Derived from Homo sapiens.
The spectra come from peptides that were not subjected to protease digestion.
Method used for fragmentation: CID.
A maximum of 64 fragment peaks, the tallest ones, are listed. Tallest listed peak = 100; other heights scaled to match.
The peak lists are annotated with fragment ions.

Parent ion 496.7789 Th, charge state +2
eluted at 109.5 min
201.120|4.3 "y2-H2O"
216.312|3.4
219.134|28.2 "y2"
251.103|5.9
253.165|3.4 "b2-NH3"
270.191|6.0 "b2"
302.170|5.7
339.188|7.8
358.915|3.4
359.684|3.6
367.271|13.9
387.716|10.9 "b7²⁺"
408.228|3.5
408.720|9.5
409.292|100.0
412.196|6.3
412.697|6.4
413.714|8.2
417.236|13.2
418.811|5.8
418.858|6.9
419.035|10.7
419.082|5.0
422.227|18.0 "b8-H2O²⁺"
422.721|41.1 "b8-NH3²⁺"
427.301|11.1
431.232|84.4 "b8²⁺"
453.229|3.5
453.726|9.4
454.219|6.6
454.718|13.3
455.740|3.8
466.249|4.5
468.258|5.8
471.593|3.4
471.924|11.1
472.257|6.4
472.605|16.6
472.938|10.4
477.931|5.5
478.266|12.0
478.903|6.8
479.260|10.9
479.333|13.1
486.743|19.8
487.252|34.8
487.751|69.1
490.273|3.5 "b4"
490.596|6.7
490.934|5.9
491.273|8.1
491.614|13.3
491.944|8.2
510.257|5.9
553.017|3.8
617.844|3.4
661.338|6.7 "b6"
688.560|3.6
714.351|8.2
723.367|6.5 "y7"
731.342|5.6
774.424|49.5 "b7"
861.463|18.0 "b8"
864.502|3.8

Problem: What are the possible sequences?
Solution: LRYGGNLSL, very strong

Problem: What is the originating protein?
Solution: DDB1- and CUL4-associated factor 5 (DCAF5, Q96JK2), residues 225 to 233.